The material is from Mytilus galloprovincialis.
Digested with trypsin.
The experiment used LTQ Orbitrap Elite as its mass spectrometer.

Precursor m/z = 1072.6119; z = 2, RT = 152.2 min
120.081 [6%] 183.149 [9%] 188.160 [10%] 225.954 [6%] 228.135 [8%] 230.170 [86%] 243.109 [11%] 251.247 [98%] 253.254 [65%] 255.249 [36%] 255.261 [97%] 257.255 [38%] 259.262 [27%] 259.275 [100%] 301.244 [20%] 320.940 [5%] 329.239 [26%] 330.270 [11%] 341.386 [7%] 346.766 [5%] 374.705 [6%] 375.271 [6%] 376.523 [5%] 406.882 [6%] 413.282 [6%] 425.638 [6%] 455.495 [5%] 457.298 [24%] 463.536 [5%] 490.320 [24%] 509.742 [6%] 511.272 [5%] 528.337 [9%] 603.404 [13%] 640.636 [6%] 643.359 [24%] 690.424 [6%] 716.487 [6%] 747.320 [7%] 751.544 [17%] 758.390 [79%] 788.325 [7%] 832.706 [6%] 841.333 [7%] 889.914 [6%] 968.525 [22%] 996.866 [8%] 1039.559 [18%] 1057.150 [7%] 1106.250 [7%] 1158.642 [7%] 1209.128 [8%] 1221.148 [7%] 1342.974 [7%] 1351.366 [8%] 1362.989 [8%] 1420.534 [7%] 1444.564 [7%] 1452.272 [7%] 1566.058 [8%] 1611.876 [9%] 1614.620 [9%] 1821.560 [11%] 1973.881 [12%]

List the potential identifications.
[TMT6plex]-VQADDPIAFNQLINK[TMT6plex] - confident, 99%

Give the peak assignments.
immonium F	120.081
tag ion	230.170
a1	301.244
b1	329.239
b2	457.298
y2	490.320
b3	528.337
y3	603.404
b4	643.359
y4	716.487
b5	758.390
b7	968.525
b8	1039.559